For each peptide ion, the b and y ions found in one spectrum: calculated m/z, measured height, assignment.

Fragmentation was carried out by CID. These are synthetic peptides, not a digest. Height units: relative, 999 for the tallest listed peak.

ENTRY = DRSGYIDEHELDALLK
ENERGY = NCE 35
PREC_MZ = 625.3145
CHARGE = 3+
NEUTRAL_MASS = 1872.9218
peak_mz | Relative | ion
260.197 | 50 | y2
373.281 | 10 | y3
444.318 | 210 | y4
469.769 | 220 | y8++
534.290 | 390 | y9++
537.236 | 200 | b9++
559.345 | 80 | y5
579.252 | 60 | b5
591.804 | 60 | y10++
601.757 | 180 | b10++
648.346 | 10 | y11++
658.299 | 80 | b11++
672.429 | 220 | y6
692.336 | 140 | b6
715.813 | 519 | b12++
751.331 | 669 | b13++
758.388 | 10 | y13++
801.472 | 350 | y7
807.363 | 999 | b7
864.415 | 70 | b15++
936.406 | 200 | b8
938.531 | 60 | y8

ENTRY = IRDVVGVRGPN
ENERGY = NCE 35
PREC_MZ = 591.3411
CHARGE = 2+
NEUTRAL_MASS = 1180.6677
peak_mz | Relative | ion
270.192 | 20 | b2
385.219 | 50 | b3
443.236 | 20 | y4
448.277 | 80 | b8++
476.788 | 50 | b9++
484.288 | 40 | b4
525.314 | 80 | b10++
534.799 | 60 | y10++
542.305 | 60 | y5
583.356 | 999 | b5
698.394 | 40 | y7
739.446 | 30 | b7
797.463 | 60 | y8
895.547 | 40 | b8
912.490 | 40 | y9
952.569 | 20 | b9

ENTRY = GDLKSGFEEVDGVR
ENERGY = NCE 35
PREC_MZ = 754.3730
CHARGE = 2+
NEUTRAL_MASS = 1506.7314
peak_mz | Relative | ion
331.209 | 160 | y3
414.235 | 20 | b4
446.236 | 30 | y4
501.267 | 50 | b5
545.304 | 40 | y5
558.288 | 20 | b6
611.807 | 130 | y11++
668.349 | 999 | y12++
674.347 | 80 | y6
705.357 | 50 | b7
725.862 | 30 | y13++
803.389 | 70 | y7
950.458 | 50 | y8
963.442 | 20 | b9
1007.479 | 210 | y9
1062.510 | 20 | b10
1094.511 | 549 | y10
1177.537 | 110 | b11
1333.627 | 20 | b13